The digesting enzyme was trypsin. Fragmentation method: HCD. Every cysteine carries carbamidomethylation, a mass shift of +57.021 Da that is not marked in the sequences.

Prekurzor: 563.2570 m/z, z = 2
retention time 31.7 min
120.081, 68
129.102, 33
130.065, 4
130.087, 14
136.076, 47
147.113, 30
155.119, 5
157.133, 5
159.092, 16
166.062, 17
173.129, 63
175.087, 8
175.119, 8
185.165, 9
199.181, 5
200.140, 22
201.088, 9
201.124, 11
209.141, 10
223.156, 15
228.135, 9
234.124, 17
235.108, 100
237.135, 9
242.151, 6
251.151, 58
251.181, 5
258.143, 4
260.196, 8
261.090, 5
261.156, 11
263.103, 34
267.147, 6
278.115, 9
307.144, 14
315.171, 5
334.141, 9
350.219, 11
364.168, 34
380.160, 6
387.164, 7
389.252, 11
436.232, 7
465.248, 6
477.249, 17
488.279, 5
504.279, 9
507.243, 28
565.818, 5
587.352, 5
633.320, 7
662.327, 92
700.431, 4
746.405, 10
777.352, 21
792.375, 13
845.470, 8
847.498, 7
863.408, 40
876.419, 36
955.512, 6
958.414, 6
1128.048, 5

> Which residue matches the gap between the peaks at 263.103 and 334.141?
Observed 71.038, residue mass 71.037, matched to alanine (A).

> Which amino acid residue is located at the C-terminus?
K, lysine.

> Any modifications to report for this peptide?
Nope.

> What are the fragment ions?
| m/z | ion |
|---|---|
| 147.113 | y1 +K |
| 307.144 | y2 +C |
| 364.168 | y3 +G |
| 477.249 | y4 +I |
| 792.375 | y6 +EW |
| 863.408 | y7 +A |
| 263.103 | b2 +DF |
| 334.141 | b3 +A |
| 129.102 | y1-H2O |
| 130.087 | y1-NH3 |
| 235.108 | a2 |
| 120.081 | Imm-F |
| 159.092 | Imm-W |

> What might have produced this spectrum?
DFAEWIGCK [very high]

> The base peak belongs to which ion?
Assignment for m/z 235.108: a2, i.e. the first 2 residues (DF), charge 1+, minus CO.

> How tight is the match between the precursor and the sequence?
Taking 563.2553 as the calculated m/z, the error equals +3.0 ppm.

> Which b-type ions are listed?
b2 and b3.

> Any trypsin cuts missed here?
None were missed.